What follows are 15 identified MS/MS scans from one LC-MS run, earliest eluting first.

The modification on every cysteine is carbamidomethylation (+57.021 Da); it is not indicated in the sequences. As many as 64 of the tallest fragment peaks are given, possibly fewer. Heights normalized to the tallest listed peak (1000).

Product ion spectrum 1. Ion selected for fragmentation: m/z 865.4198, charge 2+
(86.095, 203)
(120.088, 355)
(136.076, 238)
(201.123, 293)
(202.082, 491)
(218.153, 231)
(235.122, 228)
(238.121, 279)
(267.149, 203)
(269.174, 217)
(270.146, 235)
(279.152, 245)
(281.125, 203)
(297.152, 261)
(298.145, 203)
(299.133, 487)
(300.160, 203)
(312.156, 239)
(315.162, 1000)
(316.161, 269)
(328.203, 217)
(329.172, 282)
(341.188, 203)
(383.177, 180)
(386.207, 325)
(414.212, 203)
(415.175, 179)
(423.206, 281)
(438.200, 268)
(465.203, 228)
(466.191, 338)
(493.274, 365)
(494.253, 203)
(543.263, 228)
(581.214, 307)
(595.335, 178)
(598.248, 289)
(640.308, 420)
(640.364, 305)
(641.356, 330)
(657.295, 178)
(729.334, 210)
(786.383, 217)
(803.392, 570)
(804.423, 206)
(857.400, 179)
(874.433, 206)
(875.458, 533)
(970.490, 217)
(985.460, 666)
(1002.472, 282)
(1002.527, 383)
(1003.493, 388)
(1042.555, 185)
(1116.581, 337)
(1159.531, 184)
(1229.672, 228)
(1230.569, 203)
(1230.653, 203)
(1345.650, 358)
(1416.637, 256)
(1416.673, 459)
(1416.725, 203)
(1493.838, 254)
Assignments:
* 218.153 = y2
* 493.274 = y4
* 874.433 = y7
* 202.082 = b2
* 315.162 = b3
* 386.207 = b4
* 201.123 = y2-NH3
* 786.383 = y6-NH3
* 985.460 = y8-NH3
* 297.152 = b3-H2O
* 298.145 = b3-NH3
* 598.248 = b6-NH3
* 86.095 = imm(L/I)
* 136.076 = imm(Y)
Candidate: NSLADNIQAYFFQAK
Estimated confidence: 0.90

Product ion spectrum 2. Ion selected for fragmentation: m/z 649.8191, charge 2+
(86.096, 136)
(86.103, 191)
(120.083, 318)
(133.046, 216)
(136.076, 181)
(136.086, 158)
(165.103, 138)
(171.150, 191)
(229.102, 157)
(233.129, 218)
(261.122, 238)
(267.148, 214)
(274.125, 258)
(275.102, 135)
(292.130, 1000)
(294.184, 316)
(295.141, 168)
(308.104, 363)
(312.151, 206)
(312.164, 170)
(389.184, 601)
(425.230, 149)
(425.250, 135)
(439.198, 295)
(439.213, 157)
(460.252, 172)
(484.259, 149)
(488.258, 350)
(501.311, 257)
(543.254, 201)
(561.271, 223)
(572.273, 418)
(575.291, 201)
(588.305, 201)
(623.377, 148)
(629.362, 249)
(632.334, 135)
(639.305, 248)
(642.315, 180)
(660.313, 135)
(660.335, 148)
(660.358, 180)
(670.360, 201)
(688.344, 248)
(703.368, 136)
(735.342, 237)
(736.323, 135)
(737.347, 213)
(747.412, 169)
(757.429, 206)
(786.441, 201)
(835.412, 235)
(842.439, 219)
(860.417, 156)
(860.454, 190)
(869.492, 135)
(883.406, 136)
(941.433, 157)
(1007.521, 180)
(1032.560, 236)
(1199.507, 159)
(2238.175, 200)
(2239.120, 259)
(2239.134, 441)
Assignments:
* 292.130 = y2
* 439.198 = y3
* 639.305 = y5
* 561.271 = b5
* 660.335 = b6
* 860.454 = b8
* 1007.521 = b9
* 543.254 = b5-H2O
* 642.315 = b6-H2O
* 842.439 = b8-H2O
* 389.184 = internal PYQ
* 86.096 = imm(L/I)
* 120.083 = imm(F)
* 136.076 = imm(Y)
Candidate: TAPYQVSLFCL
Estimated confidence: 0.90

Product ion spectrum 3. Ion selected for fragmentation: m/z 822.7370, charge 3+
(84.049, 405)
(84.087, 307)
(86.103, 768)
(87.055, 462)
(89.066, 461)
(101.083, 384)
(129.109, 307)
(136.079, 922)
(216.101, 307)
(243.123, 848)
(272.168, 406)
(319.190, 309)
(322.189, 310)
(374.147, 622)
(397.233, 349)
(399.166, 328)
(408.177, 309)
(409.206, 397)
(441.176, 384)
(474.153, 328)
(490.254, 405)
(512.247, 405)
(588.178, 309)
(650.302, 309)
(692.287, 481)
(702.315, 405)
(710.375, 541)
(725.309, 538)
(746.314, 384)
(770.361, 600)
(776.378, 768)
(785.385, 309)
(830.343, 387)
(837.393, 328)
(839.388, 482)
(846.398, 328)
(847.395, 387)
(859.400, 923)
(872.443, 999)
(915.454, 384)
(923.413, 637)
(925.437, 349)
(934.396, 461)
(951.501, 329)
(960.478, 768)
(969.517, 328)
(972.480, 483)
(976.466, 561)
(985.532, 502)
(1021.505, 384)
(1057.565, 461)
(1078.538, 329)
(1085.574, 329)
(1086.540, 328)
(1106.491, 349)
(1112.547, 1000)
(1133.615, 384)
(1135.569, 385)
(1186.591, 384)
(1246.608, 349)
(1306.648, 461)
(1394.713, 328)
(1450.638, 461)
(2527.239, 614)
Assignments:
* 490.254 = y4
* 847.395 = y7
* 960.478 = y8
* 1394.713 = y12
* 1112.547 = y20++
* 374.147 = b3
* 830.343 = y7-NH3
* 1306.648 = y11-NH3
* 87.055 = a1
Candidate: NQMNASAIEIAHLLLNQDDDLK
Estimated confidence: 0.90

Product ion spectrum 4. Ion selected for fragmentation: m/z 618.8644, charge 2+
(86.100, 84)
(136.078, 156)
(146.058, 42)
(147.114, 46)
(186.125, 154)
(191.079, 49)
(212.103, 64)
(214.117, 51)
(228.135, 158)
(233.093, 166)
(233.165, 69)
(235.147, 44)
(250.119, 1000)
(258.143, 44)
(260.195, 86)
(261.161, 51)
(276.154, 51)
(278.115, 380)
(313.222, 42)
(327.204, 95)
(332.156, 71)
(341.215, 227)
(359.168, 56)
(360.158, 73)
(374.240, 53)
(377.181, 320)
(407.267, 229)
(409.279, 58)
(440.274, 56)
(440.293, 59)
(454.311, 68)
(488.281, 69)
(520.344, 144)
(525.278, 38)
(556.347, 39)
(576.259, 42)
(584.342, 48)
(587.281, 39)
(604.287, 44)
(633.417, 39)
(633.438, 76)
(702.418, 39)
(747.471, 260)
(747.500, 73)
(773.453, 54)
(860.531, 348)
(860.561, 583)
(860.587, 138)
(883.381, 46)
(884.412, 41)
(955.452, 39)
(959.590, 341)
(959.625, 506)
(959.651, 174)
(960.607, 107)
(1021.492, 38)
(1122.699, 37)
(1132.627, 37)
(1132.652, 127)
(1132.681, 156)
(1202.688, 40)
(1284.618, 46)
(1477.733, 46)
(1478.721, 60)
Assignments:
* 147.114 = y1
* 260.195 = y2
* 407.267 = y3
* 520.344 = y4
* 633.438 = y5
* 747.471 = y6
* 374.240 = y6++
* 860.561 = y7
* 959.625 = y8
* 1122.699 = y9
* 278.115 = b2
* 377.181 = b3
* 359.168 = b3-H2O
* 360.158 = b3-NH3
* 587.281 = b5-NH3
* 250.119 = a2
* 228.135 = internal LN
* 233.165 = internal LF-CO
* 261.161 = internal LF
* 327.204 = internal VLN
* 341.215 = internal LNL
* 136.078 = imm(Y)
Candidate: NYVLNLLFLK
Estimated confidence: 0.99

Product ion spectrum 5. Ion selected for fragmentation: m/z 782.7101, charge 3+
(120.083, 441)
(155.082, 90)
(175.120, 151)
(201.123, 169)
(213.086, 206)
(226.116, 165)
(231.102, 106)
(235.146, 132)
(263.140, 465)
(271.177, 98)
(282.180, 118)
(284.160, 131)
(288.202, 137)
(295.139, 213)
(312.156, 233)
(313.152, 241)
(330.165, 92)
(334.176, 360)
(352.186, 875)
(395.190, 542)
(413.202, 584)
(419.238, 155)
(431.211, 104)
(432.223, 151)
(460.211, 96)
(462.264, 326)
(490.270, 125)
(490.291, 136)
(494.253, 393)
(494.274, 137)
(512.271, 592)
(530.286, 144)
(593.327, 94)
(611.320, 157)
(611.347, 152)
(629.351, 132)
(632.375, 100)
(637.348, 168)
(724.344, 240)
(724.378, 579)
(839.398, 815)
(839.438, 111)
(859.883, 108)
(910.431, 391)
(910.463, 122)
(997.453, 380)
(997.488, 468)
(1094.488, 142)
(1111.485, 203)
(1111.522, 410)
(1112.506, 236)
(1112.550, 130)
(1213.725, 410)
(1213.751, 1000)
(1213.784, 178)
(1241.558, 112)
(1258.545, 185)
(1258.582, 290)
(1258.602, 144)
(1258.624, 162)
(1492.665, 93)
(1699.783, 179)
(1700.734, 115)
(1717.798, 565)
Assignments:
* 175.120 = y1
* 288.202 = y2
* 419.238 = y3
* 637.348 = y5
* 724.378 = y6
* 839.398 = y7
* 910.431 = y8
* 997.488 = y9
* 1111.522 = y10
* 1258.582 = y11
* 1492.665 = y13
* 1717.798 = y16
* 231.102 = b2
* 330.165 = b3
* 431.211 = b4
* 530.286 = b5
* 629.351 = b6
* 271.177 = y2-NH3
* 1094.488 = y10-NH3
* 1241.558 = y11-NH3
* 1699.783 = y16-H2O
* 213.086 = b2-H2O
* 312.156 = b3-H2O
* 413.202 = b4-H2O
* 512.271 = b5-H2O
* 611.347 = b6-H2O
* 155.082 = internal PG
* 201.123 = internal TV
* 226.116 = internal PGA
* 313.152 = internal PGAS
* 120.083 = imm(F)
Candidate: ETVTVVPGASFFNSADSFAMIR
Estimated confidence: 0.99

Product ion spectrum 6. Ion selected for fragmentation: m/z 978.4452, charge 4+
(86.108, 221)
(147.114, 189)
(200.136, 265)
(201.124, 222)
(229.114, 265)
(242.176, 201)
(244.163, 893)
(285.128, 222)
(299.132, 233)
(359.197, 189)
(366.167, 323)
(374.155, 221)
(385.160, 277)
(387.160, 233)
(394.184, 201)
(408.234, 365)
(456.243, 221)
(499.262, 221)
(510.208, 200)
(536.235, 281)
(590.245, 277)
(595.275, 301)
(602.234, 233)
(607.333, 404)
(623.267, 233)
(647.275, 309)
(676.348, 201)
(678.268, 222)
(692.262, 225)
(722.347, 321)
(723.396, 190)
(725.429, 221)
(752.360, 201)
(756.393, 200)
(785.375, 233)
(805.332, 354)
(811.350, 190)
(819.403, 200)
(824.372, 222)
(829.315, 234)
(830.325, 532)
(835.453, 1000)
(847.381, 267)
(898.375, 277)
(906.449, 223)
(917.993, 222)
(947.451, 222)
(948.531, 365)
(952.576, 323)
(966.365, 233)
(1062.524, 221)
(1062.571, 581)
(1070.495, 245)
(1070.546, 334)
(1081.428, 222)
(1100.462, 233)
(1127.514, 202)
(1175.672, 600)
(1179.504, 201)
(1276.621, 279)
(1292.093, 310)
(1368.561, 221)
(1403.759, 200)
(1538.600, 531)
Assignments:
* 147.114 = y1
* 244.163 = y2
* 607.333 = y5
* 835.453 = y7
* 948.531 = y8
* 1062.571 = y9
* 1175.672 = y10
* 1403.759 = y12
* 692.262 = b6
* 829.315 = b7
* 966.365 = b8
* 1538.600 = b14
* 805.332 = b15++
* 1368.561 = b26++
* 1081.428 = b21-NH3++
* 299.132 = internal PSN
* 456.243 = internal NDLL
Candidate: MNDTTEHHGSNSLNAPSPSNSQSNDLLNLLDSLYPK
Estimated confidence: 0.90

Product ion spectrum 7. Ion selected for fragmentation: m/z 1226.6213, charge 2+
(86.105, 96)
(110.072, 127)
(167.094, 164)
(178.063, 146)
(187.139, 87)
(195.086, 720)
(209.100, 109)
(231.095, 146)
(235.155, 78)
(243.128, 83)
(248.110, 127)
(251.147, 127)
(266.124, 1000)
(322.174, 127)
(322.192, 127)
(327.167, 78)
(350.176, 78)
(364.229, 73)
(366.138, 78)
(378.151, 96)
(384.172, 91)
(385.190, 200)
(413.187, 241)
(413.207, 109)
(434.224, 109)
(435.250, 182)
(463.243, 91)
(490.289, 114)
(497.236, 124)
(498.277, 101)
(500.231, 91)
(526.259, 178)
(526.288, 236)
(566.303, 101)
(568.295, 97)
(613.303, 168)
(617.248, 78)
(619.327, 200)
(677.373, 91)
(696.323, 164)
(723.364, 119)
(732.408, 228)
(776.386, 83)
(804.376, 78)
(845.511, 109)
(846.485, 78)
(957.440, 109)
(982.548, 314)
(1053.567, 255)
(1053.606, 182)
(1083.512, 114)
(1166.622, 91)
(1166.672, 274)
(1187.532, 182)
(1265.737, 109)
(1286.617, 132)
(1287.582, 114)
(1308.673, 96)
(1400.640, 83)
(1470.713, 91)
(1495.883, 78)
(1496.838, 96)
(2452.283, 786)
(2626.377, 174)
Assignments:
* 490.289 = y4
* 619.327 = y5
* 732.408 = y6
* 845.511 = y7
* 982.548 = y8
* 1053.606 = y9
* 1166.672 = y10
* 1265.737 = y11
* 195.086 = b2
* 266.124 = b3
* 413.187 = b4
* 526.288 = b5
* 613.303 = b6
* 957.440 = b9
* 1187.532 = b11
* 1286.617 = b12
* 1470.713 = b14
* 248.110 = b3-H2O
* 723.364 = b7-H2O
* 167.094 = a2
* 498.277 = a5
* 209.100 = internal HA
* 231.095 = internal TE
* 251.147 = internal HL
* 110.072 = imm(H)
Candidate: GHAFLSQTDTEVIAHLLEETLK
Estimated confidence: 0.99

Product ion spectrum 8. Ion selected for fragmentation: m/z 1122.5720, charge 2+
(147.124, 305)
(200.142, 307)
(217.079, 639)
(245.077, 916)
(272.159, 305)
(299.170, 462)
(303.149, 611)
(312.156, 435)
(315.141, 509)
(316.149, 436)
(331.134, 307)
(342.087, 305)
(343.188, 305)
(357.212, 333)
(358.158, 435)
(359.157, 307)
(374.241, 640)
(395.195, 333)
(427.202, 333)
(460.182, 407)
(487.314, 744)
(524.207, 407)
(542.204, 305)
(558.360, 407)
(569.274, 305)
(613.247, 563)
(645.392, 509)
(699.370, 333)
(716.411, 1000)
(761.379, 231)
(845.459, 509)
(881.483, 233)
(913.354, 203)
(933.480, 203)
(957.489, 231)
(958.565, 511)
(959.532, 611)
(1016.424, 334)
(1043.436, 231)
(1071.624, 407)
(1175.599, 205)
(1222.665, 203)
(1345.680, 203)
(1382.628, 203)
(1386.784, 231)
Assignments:
* 374.241 = y3
* 487.314 = y4
* 558.360 = y5
* 645.392 = y6
* 845.459 = y8
* 958.565 = y9
* 1071.624 = y10
* 245.077 = b2
* 358.158 = b3
* 357.212 = y3-NH3
* 542.204 = b5-H2O
* 613.247 = b6-H2O
* 1043.436 = b10-NH3
* 217.079 = a2
* 272.159 = internal SAI
* 299.170 = internal AIN
* 316.149 = internal LSD
* 359.157 = internal EASA
Candidate: DELSDAIDSNLILEASAINIK
Estimated confidence: 0.90

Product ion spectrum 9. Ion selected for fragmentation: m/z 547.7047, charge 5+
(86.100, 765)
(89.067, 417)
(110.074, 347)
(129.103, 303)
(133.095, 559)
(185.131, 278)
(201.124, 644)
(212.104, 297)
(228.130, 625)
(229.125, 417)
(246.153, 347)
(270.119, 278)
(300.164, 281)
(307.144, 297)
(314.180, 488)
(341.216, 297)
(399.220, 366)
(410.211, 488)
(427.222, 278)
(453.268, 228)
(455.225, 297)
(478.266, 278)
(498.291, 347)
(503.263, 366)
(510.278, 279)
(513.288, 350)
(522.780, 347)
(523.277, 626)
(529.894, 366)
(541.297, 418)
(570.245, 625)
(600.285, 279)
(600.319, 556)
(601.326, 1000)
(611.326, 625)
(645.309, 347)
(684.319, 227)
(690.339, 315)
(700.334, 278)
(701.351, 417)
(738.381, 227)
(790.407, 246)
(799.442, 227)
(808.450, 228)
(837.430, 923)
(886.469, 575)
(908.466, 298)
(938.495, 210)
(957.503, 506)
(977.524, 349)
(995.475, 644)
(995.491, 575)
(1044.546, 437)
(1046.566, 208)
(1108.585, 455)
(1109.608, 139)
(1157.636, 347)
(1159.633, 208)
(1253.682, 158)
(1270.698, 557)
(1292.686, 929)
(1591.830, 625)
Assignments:
* 307.144 = y2
* 503.263 = y4
* 600.319 = y5
* 799.442 = y7
* 886.469 = y8
* 957.503 = y9
* 1044.546 = y10
* 522.780 = y10++
* 1157.636 = y11
* 1270.698 = y12
* 541.297 = b5
* 129.103 = y1-H2O
* 1253.682 = y12-NH3
* 410.211 = b4-H2O
* 523.277 = b5-H2O
* 341.216 = internal LNI
* 399.220 = internal LGLD
Candidate: EALNIAQNLGLDLVLISASAKPPVCK
Estimated confidence: 0.90

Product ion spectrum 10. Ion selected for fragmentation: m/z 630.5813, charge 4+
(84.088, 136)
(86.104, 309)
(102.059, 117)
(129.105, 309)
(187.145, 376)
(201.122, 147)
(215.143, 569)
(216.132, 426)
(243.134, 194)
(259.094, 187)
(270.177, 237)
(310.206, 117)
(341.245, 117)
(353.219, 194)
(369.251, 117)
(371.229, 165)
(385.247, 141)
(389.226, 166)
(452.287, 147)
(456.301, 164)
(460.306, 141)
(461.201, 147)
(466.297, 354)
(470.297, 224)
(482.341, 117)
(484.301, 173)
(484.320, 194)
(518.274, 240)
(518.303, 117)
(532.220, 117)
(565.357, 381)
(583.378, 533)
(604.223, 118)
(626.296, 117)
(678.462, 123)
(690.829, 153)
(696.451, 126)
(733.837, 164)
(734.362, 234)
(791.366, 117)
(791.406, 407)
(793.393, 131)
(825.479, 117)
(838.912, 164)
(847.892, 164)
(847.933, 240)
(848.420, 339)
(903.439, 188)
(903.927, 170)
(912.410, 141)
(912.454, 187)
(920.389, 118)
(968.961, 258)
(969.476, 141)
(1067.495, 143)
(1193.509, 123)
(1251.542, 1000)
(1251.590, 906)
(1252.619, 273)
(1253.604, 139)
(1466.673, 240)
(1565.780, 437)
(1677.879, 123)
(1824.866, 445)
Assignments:
* 518.274 = y4
* 791.406 = y6
* 1067.495 = y8
* 1251.590 = y10
* 626.296 = y10++
* 1565.780 = y13
* 847.933 = y14++
* 912.454 = y15++
* 215.143 = b2
* 385.247 = b4
* 484.320 = b5
* 583.378 = b6
* 371.229 = y3-H2O
* 838.912 = y14-H2O++
* 903.439 = y15-H2O++
* 903.927 = y15-NH3++
* 466.297 = b5-H2O
* 678.462 = b7-H2O
* 187.145 = a2
* 369.251 = internal LGVV
* 461.201 = internal PSFE
Candidate: TLLGVVLEEVSKPSFECLELEK
Estimated confidence: 0.99

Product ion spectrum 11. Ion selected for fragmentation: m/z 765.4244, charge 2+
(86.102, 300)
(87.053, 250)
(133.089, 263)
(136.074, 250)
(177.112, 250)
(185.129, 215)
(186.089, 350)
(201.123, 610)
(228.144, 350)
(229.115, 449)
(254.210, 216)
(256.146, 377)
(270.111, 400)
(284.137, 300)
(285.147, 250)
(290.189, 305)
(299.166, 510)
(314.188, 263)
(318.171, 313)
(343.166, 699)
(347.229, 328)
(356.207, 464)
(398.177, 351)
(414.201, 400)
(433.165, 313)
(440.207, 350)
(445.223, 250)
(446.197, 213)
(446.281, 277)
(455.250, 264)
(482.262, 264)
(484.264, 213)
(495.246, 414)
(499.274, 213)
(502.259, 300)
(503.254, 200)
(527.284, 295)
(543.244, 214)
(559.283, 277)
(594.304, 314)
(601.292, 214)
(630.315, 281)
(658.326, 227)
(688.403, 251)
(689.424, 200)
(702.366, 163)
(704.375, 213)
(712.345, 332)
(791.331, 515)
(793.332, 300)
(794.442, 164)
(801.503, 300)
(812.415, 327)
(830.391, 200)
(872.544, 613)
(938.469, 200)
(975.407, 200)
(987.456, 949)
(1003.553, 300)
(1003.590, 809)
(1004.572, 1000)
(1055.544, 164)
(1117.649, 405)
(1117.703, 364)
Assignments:
* 347.229 = y3
* 801.503 = y7
* 872.544 = y8
* 1003.590 = y9
* 229.115 = b2
* 343.166 = b3
* 414.201 = b4
* 527.284 = b5
* 658.326 = b6
* 712.345 = b7-NH3
* 201.123 = a2
Candidate: DLNALMALELVSLK
Estimated confidence: 0.99

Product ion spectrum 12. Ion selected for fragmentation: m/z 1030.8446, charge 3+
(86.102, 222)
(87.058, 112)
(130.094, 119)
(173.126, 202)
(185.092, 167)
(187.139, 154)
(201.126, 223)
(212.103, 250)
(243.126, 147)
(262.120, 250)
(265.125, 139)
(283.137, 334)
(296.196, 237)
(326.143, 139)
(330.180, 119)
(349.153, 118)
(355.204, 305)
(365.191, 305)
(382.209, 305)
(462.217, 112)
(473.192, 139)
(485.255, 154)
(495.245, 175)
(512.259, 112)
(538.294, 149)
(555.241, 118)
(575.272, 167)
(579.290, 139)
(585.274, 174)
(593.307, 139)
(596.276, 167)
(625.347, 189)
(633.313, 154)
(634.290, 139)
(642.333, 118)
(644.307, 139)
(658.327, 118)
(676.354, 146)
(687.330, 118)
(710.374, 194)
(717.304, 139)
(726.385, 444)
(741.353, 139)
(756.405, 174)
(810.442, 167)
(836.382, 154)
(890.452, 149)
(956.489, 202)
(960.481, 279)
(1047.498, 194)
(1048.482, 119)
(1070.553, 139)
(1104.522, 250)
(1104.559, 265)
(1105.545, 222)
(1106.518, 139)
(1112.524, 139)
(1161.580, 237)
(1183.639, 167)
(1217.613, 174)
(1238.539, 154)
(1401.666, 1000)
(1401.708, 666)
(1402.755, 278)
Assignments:
* 365.191 = y3
* 512.259 = y4
* 625.347 = y5
* 726.385 = y6
* 960.481 = y8
* 1047.498 = y9
* 1104.522 = y10
* 1217.613 = y11
* 1401.708 = y13
* 890.452 = y16++
* 201.126 = b2
* 710.374 = b7
* 1070.553 = b10
* 1183.639 = b11
* 644.307 = y12-NH3++
* 296.196 = b3-H2O
* 173.126 = a2
* 283.137 = internal PNA
* 326.143 = internal NPN
* 382.209 = internal PNAV
Candidate: VTINPNAVFNIQNYTPSIGSAYTLFSMK
Estimated confidence: 0.99

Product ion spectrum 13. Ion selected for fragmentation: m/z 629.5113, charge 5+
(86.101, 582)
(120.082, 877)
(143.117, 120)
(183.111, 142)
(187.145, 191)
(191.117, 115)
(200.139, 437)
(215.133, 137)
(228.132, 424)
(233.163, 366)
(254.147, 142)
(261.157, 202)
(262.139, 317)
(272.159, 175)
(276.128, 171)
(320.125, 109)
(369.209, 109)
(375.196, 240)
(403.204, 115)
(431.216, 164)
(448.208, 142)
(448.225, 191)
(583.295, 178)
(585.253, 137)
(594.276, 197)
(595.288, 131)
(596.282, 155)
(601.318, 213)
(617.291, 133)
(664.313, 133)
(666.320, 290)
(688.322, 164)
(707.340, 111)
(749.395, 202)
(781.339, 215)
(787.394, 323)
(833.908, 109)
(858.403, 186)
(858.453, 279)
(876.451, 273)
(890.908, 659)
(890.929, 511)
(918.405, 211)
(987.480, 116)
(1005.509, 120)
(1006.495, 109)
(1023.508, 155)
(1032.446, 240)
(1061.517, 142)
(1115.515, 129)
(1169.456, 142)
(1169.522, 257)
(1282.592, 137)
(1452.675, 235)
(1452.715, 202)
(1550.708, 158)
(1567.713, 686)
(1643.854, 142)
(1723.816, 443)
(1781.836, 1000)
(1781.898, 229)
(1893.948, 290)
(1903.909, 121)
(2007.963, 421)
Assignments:
* 262.139 = y2
* 448.225 = y3
* 595.288 = y4
* 666.320 = y5
* 781.339 = y6
* 918.405 = y7
* 1032.446 = y8
* 1169.522 = y9
* 585.253 = y9++
* 1282.592 = y10
* 1452.715 = y12
* 1567.713 = y13
* 833.908 = y14++
* 1723.816 = y15
* 890.929 = y16++
* 594.276 = y16+++
* 1893.948 = y17
* 2007.963 = y18
* 272.159 = b3
* 601.318 = b6
* 876.451 = b9
* 1023.508 = b10
* 1550.708 = y13-NH3
* 254.147 = b3-H2O
* 787.394 = b8-H2O
* 1005.509 = b10-H2O
* 143.117 = a2
* 200.139 = internal LN-CO
* 228.132 = internal LN
* 233.163 = internal FL-CO
* 261.157 = internal FL
* 320.125 = internal DFG
* 120.082 = imm(F)
Candidate: VATLTDFGAFLNLGGVDGLLHNHDAFWDK
Estimated confidence: 0.99

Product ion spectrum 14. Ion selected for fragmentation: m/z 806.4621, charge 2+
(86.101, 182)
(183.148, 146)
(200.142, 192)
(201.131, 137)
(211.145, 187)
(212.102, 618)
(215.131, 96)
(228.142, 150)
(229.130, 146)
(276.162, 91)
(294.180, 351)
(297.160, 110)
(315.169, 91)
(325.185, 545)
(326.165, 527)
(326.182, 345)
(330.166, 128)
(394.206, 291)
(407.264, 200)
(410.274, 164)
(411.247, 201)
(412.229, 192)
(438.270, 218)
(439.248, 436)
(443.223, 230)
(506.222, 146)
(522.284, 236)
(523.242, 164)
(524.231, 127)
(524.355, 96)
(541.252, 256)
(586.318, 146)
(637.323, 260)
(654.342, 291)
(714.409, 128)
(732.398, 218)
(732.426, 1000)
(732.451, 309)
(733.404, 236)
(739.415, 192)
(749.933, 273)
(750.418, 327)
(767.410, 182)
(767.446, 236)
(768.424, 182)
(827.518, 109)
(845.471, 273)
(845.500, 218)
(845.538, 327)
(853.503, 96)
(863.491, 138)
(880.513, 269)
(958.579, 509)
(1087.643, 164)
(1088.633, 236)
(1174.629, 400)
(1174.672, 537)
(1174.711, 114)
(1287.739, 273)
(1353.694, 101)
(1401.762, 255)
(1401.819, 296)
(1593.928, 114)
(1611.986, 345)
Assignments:
* 294.180 = y2
* 407.264 = y3
* 522.284 = y4
* 732.426 = y6
* 845.500 = y7
* 958.579 = y8
* 1087.643 = y9
* 1174.672 = y10
* 1287.739 = y11
* 1401.819 = y12
* 749.933 = y13++
* 211.145 = b2
* 325.185 = b3
* 438.270 = b4
* 654.342 = b6
* 880.513 = b8
* 714.409 = y6-H2O
* 827.518 = y7-H2O
* 637.323 = b6-NH3
* 750.418 = b7-NH3
* 863.491 = b8-NH3
* 183.148 = a2
* 410.274 = a4
* 212.102 = internal PN
* 330.166 = internal LSE
* 586.318 = internal PLDIF
Candidate: IPNLSEILPLDIFK
Estimated confidence: 0.99

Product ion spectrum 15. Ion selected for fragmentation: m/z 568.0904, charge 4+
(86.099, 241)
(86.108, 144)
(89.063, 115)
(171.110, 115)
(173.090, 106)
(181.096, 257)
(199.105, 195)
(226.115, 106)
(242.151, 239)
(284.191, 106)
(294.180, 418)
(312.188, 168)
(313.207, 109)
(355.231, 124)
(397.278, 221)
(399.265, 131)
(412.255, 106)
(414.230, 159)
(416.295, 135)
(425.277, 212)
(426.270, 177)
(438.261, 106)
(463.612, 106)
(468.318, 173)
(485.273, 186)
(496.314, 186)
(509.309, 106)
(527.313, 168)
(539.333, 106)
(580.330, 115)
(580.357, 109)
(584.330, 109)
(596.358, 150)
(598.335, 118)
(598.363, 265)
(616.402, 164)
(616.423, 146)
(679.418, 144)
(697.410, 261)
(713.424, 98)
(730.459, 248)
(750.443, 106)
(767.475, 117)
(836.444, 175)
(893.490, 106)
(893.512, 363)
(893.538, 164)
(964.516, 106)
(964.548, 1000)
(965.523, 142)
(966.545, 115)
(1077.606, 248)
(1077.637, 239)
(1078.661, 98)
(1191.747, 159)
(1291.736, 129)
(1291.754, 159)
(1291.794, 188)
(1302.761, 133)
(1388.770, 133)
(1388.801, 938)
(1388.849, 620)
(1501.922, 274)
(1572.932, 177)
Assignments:
* 416.295 = y3
* 616.423 = y5
* 730.459 = y6
* 893.512 = y7
* 964.548 = y8
* 1077.637 = y9
* 539.333 = y9++
* 1291.754 = y11
* 1388.849 = y12
* 463.612 = y12+++
* 1501.922 = y13
* 1572.932 = y14
* 173.090 = b2
* 414.230 = b5
* 527.313 = b6
* 598.363 = b7
* 697.410 = b8
* 399.265 = y3-NH3
* 713.424 = y6-NH3
* 438.261 = y7-H2O++
* 226.115 = b3-H2O
* 509.309 = b6-H2O
* 679.418 = b8-H2O
* 750.443 = b9-H2O
* 171.110 = internal LG
* 181.096 = internal PT-H2O
* 199.105 = internal PT
* 242.151 = internal ALG
* 294.180 = internal IPT-H2O
* 312.188 = internal IPT
* 355.231 = internal ALGL
* 86.099 = imm(L/I)
Candidate: ATALGLAVAIPTLIAYNSLLRK
Estimated confidence: 0.99

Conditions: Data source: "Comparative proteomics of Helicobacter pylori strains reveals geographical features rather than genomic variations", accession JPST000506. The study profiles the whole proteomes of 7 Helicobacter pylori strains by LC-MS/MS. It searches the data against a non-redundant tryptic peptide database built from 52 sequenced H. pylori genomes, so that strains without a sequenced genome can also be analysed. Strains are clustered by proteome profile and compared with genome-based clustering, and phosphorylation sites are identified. Sample details: organism: Helicobacter pylori. Enzyme: trypsin.